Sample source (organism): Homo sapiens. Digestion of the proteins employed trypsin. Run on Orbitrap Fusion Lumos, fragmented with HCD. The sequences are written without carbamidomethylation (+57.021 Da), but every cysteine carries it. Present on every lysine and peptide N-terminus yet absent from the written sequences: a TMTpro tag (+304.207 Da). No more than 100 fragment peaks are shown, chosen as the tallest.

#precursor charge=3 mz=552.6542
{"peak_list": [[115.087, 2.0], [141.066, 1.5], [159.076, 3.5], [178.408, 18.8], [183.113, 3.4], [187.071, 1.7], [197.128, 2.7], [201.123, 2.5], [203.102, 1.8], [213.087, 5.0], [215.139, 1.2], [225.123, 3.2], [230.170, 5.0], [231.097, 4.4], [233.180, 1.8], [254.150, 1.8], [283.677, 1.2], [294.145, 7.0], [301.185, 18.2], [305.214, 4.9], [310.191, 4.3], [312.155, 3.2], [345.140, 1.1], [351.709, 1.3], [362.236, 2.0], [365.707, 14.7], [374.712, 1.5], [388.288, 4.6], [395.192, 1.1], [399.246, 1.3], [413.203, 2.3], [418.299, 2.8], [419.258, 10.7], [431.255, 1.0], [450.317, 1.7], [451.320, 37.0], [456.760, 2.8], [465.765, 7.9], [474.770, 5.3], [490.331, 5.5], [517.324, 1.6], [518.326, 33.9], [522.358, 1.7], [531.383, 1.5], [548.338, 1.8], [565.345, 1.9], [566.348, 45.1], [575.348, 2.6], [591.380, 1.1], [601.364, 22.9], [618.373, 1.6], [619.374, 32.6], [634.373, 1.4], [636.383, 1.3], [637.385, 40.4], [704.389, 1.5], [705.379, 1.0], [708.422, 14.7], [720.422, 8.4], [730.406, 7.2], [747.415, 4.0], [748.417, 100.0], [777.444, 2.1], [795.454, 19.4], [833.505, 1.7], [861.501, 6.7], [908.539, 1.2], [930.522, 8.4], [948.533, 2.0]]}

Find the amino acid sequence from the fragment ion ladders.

The precursor sits at m/z 552.6542 with charge 3+, so the neutral mass is 1654.941 Da.

The y-ion series, read from the C-terminus, with a start of 19.018 (water plus a proton):
y1 451.320: +432.302 = K(+304.21)
y2 566.348: +115.028 = D
y3 637.385: +71.037 = A
y4 708.422: +71.037 = A
y5 795.454: +87.032 = S
y6 908.539: +113.085 = L/I
Subtracting the last y ion from MH+: 747.41 = an unread stretch

b ladder, read from the N-terminal end, beginning with a proton (1.007):
b1 362.236: +361.229 = G with the terminal +304.21
b2 419.258: +57.022 = G
b3 518.326: +99.068 = V
b4 619.374: +101.048 = T
b5 748.417: +129.043 = E
b6 861.501: +113.084 = L/I
b7 948.533: +87.032 = S

The matched peptide reads GGVTEISAADK and has a calculated mass of 1654.939 Da. Telling L from I takes more than these masses.

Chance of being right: 99%
Peak assignments: 141.066 -> internal-SA-H2O, 159.076 -> internal-SA, 183.113 -> internal-VT-H2O, 187.071 -> internal-AD, 201.123 -> internal-VT, 203.102 -> internal-TE-CO, 213.087 -> internal-TE-H2O, 231.097 -> internal-TE, 283.677 -> y2^2, 305.214 -> intact tag, 310.191 -> y3-H2O^2, 345.140 -> internal-SAAD, 362.236 -> b1, 419.258 -> b2, 451.320 -> y1, 490.331 -> a3, 518.326 -> b3, 548.338 -> y2-H2O, 566.348 -> y2, 591.380 -> a4, 601.364 -> b4-H2O, 619.374 -> b4, 637.385 -> y3, 708.422 -> y4, 720.422 -> a5, 730.406 -> b5-H2O, 748.417 -> b5, 777.444 -> y5-H2O, 795.454 -> y5, 833.505 -> a6, 861.501 -> b6, 908.539 -> y6, 930.522 -> b7-H2O, 948.533 -> b7